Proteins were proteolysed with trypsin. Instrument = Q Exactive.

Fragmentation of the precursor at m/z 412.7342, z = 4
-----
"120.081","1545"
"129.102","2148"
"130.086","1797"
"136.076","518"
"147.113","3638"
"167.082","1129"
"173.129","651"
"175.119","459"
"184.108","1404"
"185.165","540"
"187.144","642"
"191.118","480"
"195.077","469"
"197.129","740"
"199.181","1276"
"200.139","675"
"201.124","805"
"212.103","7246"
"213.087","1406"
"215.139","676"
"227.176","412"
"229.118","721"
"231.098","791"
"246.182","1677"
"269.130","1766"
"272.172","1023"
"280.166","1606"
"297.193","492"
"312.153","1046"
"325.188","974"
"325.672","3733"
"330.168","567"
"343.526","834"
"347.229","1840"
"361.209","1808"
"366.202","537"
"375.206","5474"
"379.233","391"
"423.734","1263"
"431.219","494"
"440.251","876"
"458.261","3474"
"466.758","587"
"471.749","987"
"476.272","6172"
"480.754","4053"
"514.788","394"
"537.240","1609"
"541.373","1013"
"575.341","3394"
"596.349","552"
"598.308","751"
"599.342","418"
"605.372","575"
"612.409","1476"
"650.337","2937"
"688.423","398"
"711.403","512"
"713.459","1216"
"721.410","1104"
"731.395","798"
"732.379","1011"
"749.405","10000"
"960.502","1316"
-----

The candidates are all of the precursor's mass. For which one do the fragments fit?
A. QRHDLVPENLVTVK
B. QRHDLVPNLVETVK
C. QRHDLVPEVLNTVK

Candidate B: QRHDLVPNLVETVK. Totals of matched b and y ions: 9 for A, 14 for B and 9 for C.

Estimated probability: 99%
Fragment annotation: 147.11 y1; 246.18 y2; 347.23 y3; 476.27 y4; 575.34 y5; 688.42 y6; 269.13 b4^2; 650.34 b5; 325.67 b5^2; 749.41 b6; 375.21 b6^2; 423.73 b7^2; 960.50 b8; 480.75 b8^2; 129.10 y1-18; 130.09 y1-17; 458.26 y4-18; 731.40 b6-18; 732.38 b6-17; 366.20 b6-18^2; 471.75 b8-18^2; 721.41 a6; 173.13 int(TV-28); 184.11 int(PN-28); 197.13 int(VP); 201.12 int(TV); 212.10 int(PN); 213.09 int(ET-18); 229.12 int(DL); 231.10 int(ET); 312.15 int(VET-18); 325.19 int(PNL); 330.17 int(VET)